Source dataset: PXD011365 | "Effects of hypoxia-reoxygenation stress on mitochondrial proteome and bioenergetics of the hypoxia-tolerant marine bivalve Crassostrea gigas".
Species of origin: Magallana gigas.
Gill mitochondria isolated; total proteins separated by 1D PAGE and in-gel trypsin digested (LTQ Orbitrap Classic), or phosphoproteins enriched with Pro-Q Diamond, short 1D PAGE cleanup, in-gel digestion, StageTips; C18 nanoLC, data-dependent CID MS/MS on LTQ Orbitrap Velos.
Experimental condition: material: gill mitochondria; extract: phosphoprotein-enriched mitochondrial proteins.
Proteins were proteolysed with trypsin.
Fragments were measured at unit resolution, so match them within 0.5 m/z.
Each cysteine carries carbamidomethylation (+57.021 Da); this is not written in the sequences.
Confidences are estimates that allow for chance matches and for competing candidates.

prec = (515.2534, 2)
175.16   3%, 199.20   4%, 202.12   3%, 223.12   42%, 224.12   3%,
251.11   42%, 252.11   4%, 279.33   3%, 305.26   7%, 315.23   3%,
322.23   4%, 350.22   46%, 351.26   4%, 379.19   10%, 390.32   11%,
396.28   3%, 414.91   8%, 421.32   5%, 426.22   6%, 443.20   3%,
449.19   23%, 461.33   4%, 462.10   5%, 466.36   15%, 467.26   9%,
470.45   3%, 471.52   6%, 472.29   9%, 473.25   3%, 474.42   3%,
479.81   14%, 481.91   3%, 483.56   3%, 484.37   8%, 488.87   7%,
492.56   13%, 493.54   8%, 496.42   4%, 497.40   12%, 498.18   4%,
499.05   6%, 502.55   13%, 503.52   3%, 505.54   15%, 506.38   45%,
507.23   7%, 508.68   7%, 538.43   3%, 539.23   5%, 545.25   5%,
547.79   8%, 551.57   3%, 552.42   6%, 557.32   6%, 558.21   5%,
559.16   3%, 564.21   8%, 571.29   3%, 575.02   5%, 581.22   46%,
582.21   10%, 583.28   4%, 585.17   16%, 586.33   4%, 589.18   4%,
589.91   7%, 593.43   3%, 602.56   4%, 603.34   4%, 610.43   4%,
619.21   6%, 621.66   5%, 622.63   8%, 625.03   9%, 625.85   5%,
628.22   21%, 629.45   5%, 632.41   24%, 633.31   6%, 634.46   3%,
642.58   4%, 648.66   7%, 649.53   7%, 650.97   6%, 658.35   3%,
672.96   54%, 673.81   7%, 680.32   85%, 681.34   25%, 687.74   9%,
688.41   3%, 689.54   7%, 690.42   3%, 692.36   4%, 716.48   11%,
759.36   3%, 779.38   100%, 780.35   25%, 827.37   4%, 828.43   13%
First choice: SYVVDSGFR (confidence 99%)
Modifications: none
Chemical formula: C46H68N12O15
Monoisotopic mass: 1028.4927 Da
Precursor mass error: -0.4 ppm
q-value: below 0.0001
Order not shown by the fragments: S1-Y2, G7-F8
Interpreted peaks: 175.16 [y1], 223.12 [a2], 251.11 [b2], 350.22 [b3], 351.26 [b3 iso1], 379.19 [y3], 390.32 [y7 2+], 449.19 [b4], 466.36 [y4], 506.38 [prec-H2O 2+], 564.21 [b5], 581.22 [y5], 582.21 [y5 iso1], 680.32 [y6], 681.34 [y6 iso1], 779.38 [y7], 780.35 [y7 iso1]